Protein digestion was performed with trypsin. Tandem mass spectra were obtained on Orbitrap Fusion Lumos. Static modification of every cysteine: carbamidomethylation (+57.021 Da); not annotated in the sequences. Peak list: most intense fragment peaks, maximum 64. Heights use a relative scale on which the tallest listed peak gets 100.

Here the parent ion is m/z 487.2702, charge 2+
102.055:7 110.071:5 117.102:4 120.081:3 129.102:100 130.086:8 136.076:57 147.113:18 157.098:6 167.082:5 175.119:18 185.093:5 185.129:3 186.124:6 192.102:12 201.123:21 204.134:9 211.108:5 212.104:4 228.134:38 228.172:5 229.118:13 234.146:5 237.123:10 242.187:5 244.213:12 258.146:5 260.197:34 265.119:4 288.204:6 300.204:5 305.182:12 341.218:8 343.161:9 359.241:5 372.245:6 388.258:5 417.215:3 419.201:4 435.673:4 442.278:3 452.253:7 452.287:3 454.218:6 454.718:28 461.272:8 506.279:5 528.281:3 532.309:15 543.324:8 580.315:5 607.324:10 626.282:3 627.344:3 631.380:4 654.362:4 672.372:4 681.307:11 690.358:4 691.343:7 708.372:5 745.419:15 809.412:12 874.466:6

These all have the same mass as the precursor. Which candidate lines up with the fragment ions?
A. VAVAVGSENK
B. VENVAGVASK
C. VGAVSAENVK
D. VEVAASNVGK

Choose B, VENVAGVASK.

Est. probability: 99%
Labelled peaks:
- 129.102: y1-18
- 228.134: int. VAG
- 201.123: a2
- 147.113: y1
- 745.419: y8
- 532.309: y6
- 229.118: b2
- 305.182: y3
- 809.412: b9-18
- 343.161: b3
- 130.086: y1-17
- 461.272: y5
- 102.055: Imm-E
- 874.466: y9
- 258.146: y6-17^2
- 211.108: b2-18
- 234.146: y2
- 631.380: y7